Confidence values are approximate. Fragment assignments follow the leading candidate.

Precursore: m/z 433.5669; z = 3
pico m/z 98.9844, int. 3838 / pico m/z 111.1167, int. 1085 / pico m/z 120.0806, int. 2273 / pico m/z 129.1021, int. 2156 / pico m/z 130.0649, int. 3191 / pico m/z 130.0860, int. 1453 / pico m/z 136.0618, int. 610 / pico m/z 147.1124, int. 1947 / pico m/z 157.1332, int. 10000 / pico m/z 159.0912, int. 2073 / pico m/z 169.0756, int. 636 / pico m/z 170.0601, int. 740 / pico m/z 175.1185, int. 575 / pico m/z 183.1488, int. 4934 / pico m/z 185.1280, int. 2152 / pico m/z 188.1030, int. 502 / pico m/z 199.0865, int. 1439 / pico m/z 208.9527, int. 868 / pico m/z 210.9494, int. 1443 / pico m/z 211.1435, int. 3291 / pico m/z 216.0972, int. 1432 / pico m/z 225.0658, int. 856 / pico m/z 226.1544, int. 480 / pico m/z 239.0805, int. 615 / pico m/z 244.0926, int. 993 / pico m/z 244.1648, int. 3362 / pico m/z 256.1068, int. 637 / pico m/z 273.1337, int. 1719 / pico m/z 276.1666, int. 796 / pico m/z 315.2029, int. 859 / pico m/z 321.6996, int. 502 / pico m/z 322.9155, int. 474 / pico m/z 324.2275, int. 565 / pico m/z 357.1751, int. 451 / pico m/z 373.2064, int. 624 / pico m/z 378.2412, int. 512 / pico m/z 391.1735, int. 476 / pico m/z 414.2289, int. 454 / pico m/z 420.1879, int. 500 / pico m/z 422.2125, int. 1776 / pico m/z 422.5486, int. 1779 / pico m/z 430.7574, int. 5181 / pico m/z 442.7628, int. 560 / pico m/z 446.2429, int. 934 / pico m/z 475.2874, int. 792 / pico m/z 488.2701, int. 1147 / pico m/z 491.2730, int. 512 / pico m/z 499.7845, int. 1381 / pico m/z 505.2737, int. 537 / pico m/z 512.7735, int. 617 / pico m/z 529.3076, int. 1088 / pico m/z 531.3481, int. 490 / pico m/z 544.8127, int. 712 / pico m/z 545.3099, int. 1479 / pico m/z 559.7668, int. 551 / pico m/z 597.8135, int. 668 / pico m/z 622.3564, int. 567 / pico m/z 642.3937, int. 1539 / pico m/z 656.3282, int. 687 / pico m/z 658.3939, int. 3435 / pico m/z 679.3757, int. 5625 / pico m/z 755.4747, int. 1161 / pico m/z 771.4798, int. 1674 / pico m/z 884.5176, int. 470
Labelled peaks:
y1: 147.11
y3: 373.21
y4: 529.31
y5: 642.39
y5²⁺: 321.70
y6: 755.47
y6²⁺: 378.24
y7: 884.52
y7²⁺: 442.76
y8²⁺: 499.78
y1-H2O: 129.10
y1-NH3: 130.09
y8-NH3²⁺: 491.27
a2: 273.13
imm. W: 159.09
Potential peptides: {"NWNELIRPEK": 0.98}
Chemical formula: C58H91N17O17; Calculated monoisotopic mass: 1297.6779 Da; Precursor error: +0.8 ppm; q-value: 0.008; Protein: DNA-directed RNA polymerase subunit alpha (rpoA, B8H4F8); Location: 5-14; Organism: Caulobacter vibrioides; Observed mass: 1297.679 Da; Order not shown by the fragments: N1-W2, P8-E9

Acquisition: The sample material stems from Caulobacter vibrioides NA1000. The study examines three hipBA toxin-antitoxin modules in Caulobacter crescentus and their role in antibiotic persistence and phosphorylation of aminoacyl-tRNA synthetases. These runs are an initial phosphoproteome of unstressed wild-type NA1000 in exponential growth, analysed as strong cation exchange fractions enriched for phosphopeptides. Conditions of this sample: strain: NA1000; material: cells; genotype: wild type; time: exponential phase; medium: PYE; extract: SCX fraction, IMAC phosphopeptide enrichment. The digestion used trypsin. Measured on Q Exactive (HCD).